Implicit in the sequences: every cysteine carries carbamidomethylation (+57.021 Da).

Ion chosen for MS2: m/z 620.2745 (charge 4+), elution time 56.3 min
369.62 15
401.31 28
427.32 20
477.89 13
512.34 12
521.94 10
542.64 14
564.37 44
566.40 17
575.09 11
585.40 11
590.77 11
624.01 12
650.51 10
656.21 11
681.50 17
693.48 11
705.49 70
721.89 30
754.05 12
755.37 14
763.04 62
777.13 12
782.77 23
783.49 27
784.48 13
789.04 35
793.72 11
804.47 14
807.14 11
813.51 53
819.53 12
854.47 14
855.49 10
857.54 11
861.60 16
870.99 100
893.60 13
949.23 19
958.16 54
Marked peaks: y3 = 401.31, b7 2+ = 427.32, b8 2+ = 477.89, b4 = 512.34, y4 = 564.37, y9 2+ or b14-H2O 3+ = 566.40, y10 2+ or y15 3+ = 624.01, y5 = 693.48, y11 2+ = 705.49, y12 2+ = 763.04, y19 3+ = 789.04, y13 2+ = 813.51, y14 2+ = 870.99, b15 2+ = 893.60, b16 2+ = 958.16
Best candidate: INHFPEDTDYDHDS[+27.9949]AEYLLR 0.85
Modified residues: formylation on S14 | Formula: C109H152N28O39 | Monoisotopic mass: 2477.0771 Da | Precursor error: -3.3 ppm | Intensity explained: 60% | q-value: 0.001 | Measured neutral mass: 2477.069 Da | Stretches of unproven order: N2-F4, P5-E6, Y10-A15, L18-R20

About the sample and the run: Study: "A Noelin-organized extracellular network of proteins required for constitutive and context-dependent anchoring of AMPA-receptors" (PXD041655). Species in the dataset: Mus musculus and Rattus norvegicus. Peptides were produced with trypsin as the protease. Fragmentation technique: CID. Fragment m/z values are accurate only to about 0.5.